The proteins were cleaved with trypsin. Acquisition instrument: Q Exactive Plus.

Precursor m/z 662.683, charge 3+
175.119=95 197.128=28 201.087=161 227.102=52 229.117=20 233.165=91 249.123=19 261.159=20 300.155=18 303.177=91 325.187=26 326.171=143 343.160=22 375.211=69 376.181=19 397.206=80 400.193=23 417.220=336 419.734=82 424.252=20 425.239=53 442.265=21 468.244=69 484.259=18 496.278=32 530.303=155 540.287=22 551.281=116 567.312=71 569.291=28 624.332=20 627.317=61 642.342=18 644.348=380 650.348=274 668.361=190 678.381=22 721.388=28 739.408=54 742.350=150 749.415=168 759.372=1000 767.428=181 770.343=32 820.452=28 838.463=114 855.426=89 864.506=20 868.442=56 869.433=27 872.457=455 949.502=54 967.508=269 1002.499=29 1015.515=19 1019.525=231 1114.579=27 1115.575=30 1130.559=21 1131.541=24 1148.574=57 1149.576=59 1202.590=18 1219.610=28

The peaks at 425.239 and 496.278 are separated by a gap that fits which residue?
The separation is 71.039, consistent with alanine (A) at residue mass 71.037.

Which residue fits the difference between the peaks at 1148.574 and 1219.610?
Gap of 71.036 observed, consistent with residue mass 71.037 for alanine (A).

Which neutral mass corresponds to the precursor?
The neutral mass is 1985.027 Da, from (m/z − 1.00728) × 3.

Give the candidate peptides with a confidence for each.
VPEVAATVAEFLDNLNQR
How sure: near certain

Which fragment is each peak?
| m/z | ion |
|---|---|
| 175.119 | y1 |
| 197.128 | b2 |
| 201.087 | internal AE |
| 227.102 | internal PE |
| 229.117 | internal EV |
| 233.165 | internal FL-CO |
| 261.159 | internal FL |
| 300.155 | internal EVA |
| 303.177 | y2 |
| 326.171 | b3 |
| 343.160 | internal LDN |
| 397.206 | internal PEVA |
| 400.193 | y3-NH3 |
| 417.220 | y3 |
| 425.239 | b4 |
| 468.244 | internal PEVAA |
| 496.278 | b5 |
| 530.303 | y4 |
| 567.312 | b6 |
| 569.291 | internal PEVAAT |
| 627.317 | y5-NH3 |
| 644.348 | y5 |
| 650.348 | b7-H2O |
| 668.361 | b7 |
| 742.350 | y6-NH3 |
| 749.415 | b8-H2O |
| 759.372 | y6 |
| 767.428 | b8 |
| 820.452 | b9-H2O |
| 838.463 | b9 |
| 855.426 | y7-NH3 |
| 872.457 | y7 |
| 949.502 | b10-H2O |
| 967.508 | b10 |
| 1002.499 | y8-NH3 |
| 1019.525 | y8 |
| 1114.579 | b11 |
| 1115.575 | b11 13C |
| 1130.559 | y9-H2O |
| 1131.541 | y9-NH3 |
| 1148.574 | y9 |
| 1149.576 | y9 13C |
| 1202.590 | y10-NH3 |
| 1219.610 | y10 |

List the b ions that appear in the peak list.
b2, b3, b4, b5, b6, b7, b8, b9, b10 and b11.

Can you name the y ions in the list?
y1, y2, y3, y4, y5, y6, y7, y8, y9 and y10.

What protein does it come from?
Lipase domain-containing protein (NEZAVI_LOCUS15156, A0A9P0MWB9), residues 163 to 180.

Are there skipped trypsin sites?
Count: 0.